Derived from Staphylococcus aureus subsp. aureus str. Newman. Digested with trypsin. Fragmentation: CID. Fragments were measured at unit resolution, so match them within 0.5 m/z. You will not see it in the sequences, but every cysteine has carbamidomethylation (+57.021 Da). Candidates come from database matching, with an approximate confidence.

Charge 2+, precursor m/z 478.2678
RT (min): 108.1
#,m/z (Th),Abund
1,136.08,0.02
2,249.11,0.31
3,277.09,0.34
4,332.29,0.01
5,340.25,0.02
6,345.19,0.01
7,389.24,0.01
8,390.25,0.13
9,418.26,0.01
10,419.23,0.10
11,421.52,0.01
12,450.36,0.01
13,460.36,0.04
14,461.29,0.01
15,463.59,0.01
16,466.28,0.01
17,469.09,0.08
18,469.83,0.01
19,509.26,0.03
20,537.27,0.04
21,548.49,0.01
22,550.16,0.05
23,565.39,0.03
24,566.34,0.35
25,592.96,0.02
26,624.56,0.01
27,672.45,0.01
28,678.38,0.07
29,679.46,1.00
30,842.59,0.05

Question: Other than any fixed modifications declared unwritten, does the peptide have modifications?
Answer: Yes, modified as follows: a heavy SILAC label on R7.

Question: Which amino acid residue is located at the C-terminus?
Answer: Arginine (R)

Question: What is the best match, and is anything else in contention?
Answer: LYLFSFR(+10) (0.99)

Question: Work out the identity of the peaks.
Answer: 136.08 immonium Y, 249.11 a2+, 277.09 b2+, 390.25 b3+, 419.23 y3+, 509.26 a4+, 537.27 b4+, 566.34 y4+, 679.46 y5+, 842.59 y6+

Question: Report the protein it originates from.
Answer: NADPH-dependent 7-cyano-7-deazaguanine reductase (queF, A6QF37), residues 86 to 92.

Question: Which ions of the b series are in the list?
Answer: b2, b3 and b4.

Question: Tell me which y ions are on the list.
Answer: y3, y4, y5 and y6.